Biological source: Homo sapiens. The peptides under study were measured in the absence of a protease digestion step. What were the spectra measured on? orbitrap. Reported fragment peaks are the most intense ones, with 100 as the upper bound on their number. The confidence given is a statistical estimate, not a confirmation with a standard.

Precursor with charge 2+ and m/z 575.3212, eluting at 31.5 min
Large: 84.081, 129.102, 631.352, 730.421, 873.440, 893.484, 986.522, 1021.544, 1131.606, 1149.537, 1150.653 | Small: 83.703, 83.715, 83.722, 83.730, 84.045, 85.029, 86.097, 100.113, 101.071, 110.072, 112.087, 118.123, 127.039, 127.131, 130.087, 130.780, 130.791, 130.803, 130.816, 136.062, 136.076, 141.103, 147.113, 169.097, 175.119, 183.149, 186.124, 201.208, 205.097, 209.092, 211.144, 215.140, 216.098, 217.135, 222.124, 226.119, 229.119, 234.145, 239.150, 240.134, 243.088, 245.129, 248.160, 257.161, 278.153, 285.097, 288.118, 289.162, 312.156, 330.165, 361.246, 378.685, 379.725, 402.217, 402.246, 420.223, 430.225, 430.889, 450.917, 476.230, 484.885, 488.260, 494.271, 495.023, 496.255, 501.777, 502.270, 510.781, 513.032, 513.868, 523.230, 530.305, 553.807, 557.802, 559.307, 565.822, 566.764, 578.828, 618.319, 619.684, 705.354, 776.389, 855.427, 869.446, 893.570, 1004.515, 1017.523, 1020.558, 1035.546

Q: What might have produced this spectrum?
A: KQYVTQINR
How sure: very strong, 99%

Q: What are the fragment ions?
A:
y7	893.484
immonium K-NH3	84.081
y8	1021.544
y6	730.421
y5	631.352
immonium L/I	86.097
b2-NH3	240.134
b2-H2O	239.150
b4-NH3	502.270
y8-NH3	1004.515
immonium Y	136.076
b2	257.161
immonium Q	101.071
y4	530.305
y3	402.246
y1	175.119
immonium R-NH3	112.087
immonium Q-NH3	84.045
b3-H2O	402.217
b3	420.223
y2	289.162